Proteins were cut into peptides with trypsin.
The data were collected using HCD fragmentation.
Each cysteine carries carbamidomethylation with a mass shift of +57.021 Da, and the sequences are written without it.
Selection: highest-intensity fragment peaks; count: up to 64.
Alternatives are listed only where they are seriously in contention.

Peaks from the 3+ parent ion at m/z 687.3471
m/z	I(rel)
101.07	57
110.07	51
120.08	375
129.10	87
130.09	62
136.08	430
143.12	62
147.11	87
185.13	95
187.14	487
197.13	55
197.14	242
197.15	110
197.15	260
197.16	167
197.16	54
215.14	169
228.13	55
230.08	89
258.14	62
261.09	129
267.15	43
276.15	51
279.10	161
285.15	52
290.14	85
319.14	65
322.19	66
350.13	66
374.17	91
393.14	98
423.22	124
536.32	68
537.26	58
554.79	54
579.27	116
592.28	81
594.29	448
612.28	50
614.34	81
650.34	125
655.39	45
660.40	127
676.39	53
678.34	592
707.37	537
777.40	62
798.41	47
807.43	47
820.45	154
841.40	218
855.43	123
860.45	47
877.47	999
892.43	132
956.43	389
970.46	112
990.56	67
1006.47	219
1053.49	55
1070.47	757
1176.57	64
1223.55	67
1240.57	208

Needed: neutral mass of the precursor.
Applying (m/z − 1.00728) × 3 yields 2059.019 Da.

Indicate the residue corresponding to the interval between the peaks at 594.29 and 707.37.
Observed difference: 113.08. Matching residue: leucine or isoleucine (L/I). Residue mass: 113.08.

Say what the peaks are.
120.08 = immonium F, 129.10 = y1-H2O, 130.09 = y1-NH3, 136.08 = immonium Y, 147.11 = y1, 228.13 = int. NI, 230.08 = int. DN, 258.14 = y2-H2O, 276.15 = y2, 279.10 = int. YD, 285.15 = int. NIG, 290.14 = b5 2+, 319.14 = int. GNF, 393.14 = int. YDN, 423.22 = y3, 537.26 = y4, 579.27 = b5, 592.28 = b10 2+, 594.29 = y5, 612.28 = b11-NH3 2+, 614.34 = b6-CH4SO, 650.34 = a6, 678.34 = b6, 707.37 = y6, 777.40 = b7-CH4SO, 820.45 = y7, 841.40 = b7, 860.45 = y8-NH3, 877.47 = y8, 892.43 = b8-CH4SO, 956.43 = b8, 990.56 = y9, 1006.47 = b9-CH4SO, 1070.47 = b9, 1176.57 = b11-CH4SO, 1223.55 = b11-NH3, 1240.57 = b11

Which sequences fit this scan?
RAM(+15.99)FGVYDNIGILGNFEK
Reliability: 0.99